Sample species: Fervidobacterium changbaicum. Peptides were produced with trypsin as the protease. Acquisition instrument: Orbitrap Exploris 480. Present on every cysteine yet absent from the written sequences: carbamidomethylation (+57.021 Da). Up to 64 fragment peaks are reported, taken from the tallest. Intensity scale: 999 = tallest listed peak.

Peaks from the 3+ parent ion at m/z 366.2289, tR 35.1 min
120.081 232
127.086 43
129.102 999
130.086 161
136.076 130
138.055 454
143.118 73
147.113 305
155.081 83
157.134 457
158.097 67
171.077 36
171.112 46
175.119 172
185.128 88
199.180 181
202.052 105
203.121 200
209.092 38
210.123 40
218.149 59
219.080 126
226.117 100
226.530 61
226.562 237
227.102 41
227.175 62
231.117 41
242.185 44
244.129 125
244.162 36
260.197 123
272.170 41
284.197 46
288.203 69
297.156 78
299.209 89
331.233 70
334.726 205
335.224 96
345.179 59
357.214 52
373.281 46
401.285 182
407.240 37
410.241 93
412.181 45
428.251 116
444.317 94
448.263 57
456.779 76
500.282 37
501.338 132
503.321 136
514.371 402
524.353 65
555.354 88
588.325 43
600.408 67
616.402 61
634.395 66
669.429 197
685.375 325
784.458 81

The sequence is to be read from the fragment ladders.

The 3+ precursor at m/z 366.2289 corresponds to a neutral mass of 1095.665 Da.

Starting from water plus a proton (19.018), the y series reads from the C-terminus:
y1 147.113: +128.095 = K
y2 260.197: +113.084 = L/I
y3 373.281: +113.084 = L/I
y4 444.317: +71.036 = A
y6 669.429: +225.112 = a gap that may be P + Q (this step gives no order)
y7 784.458: +115.029 = D
MH+ - last y ion: 312.21 = possibly R + R

b ladder, starting at 1.007 for a proton, read from the N-terminus:
b2 185.128: +184.121 = a gap that may be A + L/I (this step gives no order)
b4 428.251: +243.123 = a gap that may be D + K, or R + S (this step gives no order)

Joining the ladders at b 185.128 and y 784.458: 128.09 = K

Together the steps give <gap 184.121>KD<gap 225.112>ALLK, with each open stretch written as its mass. L is written for L/I.

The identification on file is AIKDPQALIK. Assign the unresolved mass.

The gap of 184.121 is AI, calculated 184.121.
The gap of 225.112 is PQ, calculated 225.111.
The whole peptide comes to 1095.665 Da, against 1095.665 measured.

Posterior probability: 99%
Matched peaks: 129.102 -> y(1)-18; 130.086 -> y(1)-17; 147.113 -> y(1); 157.134 -> a(2); 185.128 -> b(2); 242.185 -> y(2)-18; 260.197 -> y(2); 297.156 -> int(PQA); 357.214 -> int(IKD); 373.281 -> y(3); 410.241 -> b(4)-18; 412.181 -> int(DPQA); 428.251 -> b(4); 444.317 -> y(4); 448.263 -> y(8)-17^2+; 456.779 -> y(8)^2+; 555.354 -> y(5)-17; 669.429 -> y(6); 784.458 -> y(7)